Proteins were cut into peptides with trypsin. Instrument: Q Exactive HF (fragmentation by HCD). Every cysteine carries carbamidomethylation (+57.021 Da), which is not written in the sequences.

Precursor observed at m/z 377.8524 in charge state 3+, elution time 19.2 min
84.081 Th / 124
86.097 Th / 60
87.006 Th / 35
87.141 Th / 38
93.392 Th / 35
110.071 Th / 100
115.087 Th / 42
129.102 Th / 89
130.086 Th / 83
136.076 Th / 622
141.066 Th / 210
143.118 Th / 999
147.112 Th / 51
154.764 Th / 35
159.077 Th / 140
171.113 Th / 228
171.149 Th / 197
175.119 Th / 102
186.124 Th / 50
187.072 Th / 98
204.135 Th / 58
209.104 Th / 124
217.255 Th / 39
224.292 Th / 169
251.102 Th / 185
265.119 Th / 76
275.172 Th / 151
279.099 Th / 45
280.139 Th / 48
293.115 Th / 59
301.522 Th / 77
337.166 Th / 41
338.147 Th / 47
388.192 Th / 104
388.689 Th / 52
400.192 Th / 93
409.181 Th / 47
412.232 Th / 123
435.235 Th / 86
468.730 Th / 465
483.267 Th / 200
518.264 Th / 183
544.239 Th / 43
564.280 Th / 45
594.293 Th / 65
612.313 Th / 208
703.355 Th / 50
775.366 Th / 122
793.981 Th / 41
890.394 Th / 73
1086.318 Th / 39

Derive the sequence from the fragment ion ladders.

With m/z 377.8524 and charge 3+, the precursor has a neutral mass of 1130.535 Da.

The y series goes from the C-terminus, and its starting value is water plus a proton (19.018):
y1 147.112: +128.094 = K
y2 204.135: +57.023 = G
y3 275.172: +71.037 = A
y4 412.232: +137.060 = H
y5 483.267: +71.035 = A
y6 612.313: +129.046 = E
y7 775.366: +163.053 = Y
y8 890.394: +115.028 = D
Step from the final y ion to the whole peptide (MH+): 241.15 = possibly L/I + Q (order not shown)

From these steps alone: [241.15]DYEAHAGK.

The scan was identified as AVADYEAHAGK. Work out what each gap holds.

241.15 Da is AVA, whose residues add up to 241.143.
Calculated mass 1130.536 Da; observed 1130.535 Da.

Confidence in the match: near certain, 99%
Peak labels: 84.081 K-NH3 immonium, 110.071 H immonium, 129.102 y1-H2O, 130.086 y1-NH3, 136.076 Y immonium, 143.118 a2, 147.112 y1, 159.077 int AD-CO, 171.113 b2, 186.124 y2-H2O, 187.072 int AD, 204.135 y2, 209.104 int AH, 251.102 int DY-CO, 265.119 int YE-CO, 275.172 y3, 279.099 int DY, 280.139 int AHA, 293.115 int YE, 338.147 int EAH, 388.192 y7 2+, 409.181 int EAHA, 412.232 y4, 483.267 y5, 594.293 y6-H2O, 612.313 y6, 775.366 y7, 890.394 y8